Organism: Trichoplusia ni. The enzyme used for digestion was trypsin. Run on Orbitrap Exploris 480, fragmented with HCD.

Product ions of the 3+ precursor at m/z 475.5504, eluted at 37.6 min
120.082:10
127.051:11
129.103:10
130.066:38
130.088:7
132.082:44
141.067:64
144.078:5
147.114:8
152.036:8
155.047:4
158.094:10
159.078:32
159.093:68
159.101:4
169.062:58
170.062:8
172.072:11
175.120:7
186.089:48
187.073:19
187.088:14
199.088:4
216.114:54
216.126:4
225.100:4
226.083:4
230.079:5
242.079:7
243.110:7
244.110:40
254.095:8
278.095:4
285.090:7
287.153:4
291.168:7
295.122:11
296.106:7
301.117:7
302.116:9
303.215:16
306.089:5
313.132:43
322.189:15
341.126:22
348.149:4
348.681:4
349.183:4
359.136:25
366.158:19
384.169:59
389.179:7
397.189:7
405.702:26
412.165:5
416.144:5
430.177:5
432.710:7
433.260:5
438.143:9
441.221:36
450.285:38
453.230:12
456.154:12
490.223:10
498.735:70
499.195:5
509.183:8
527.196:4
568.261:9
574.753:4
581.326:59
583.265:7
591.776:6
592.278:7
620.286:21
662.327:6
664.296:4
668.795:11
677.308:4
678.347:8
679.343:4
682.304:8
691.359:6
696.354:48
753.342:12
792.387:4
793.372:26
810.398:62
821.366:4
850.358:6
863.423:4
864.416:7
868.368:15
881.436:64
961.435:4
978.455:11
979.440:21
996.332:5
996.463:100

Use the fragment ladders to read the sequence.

The precursor at m/z 475.5504 with charge 3+ has a neutral mass of 1423.629 Da.

The y ladder begins at 19.018 (water plus a proton) and is read from the C-terminus:
y1 147.114: +128.096 = K
y2 303.215: +156.101 = R
y3 450.285: +147.070 = F
y4 581.326: +131.041 = M
y5 696.354: +115.028 = D
y6 810.398: +114.044 = N
y7 881.436: +71.038 = A
y8 996.463: +115.027 = D
What remains between the final y ion and the whole peptide (MH+)? 428.17 = a stretch that the mass alone does not identify

b series (read from the N-terminus; start 1.007, a proton):
b2 186.089: +185.082 = possibly A + N, or G + Q (order not shown)
b3 243.110: +57.021 = G

Joining the ladders at b 243.110 and y 996.463: 186.07 = W

Reading, N- to C-terminus: <gap 185.082>GWDANDMFRK (unresolved stretches are given as masses).

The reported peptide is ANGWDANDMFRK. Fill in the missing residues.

185.082 = AN (calculated 185.080)
The whole peptide comes to 1423.630 Da, against 1423.629 measured.

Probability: 99%
Assigned peaks:
- y(8), 996.463
- y(8)²⁺, 498.735
- W immonium, 159.093
- y(7), 881.436
- y(6), 810.398
- y(4), 581.326
- b(2)-NH3, 169.062
- int GW-CO, 216.114
- y(5), 696.354
- b(2), 186.089
- int GW, 244.110
- y(3), 450.285
- y(7)²⁺, 441.221
- int DA-CO, 159.078
- y(6)-NH3, 793.372
- y(6)²⁺, 405.702
- int GWD, 359.136
- y(8)-NH3, 979.440
- y(10)²⁺, 620.286
- int DA, 187.073
- y(2), 303.215
- int NG, 172.072
- y(11)-NH3²⁺, 668.795
- y(8)-H2O, 978.455
- y(1)-H2O, 129.103
- y(8)-NH3²⁺, 490.223
- F immonium, 120.082
- a(2), 158.094
- int WD, 302.116
- y(5)-H2O, 678.347
- y(1), 147.114
- y(7)-NH3, 864.416
- y(9)²⁺+i, 592.278
- y(9)-NH3²⁺, 583.265
- y(1)-NH3, 130.088
- int DAN, 301.117
- y(7)-NH3²⁺, 432.710
- y(6)-NH3²⁺, 397.189
- b(3), 243.110
- y(4)²⁺, 291.168
- y(9)²⁺, 591.776
- y(3)-NH3, 433.260
- int DAND, 416.144
- int NG-CO, 144.078
- int GWDA, 430.177
- b(4)-NH3, 412.165
- int ND, 230.079
- y(11)²⁺, 677.308
- y(6)-H2O, 792.387
- b(3)-H2O, 225.100
- b(5)-NH3, 527.196
- b(3)-NH3, 226.083
- y(5)²⁺, 348.681
- y(7)-H2O, 863.423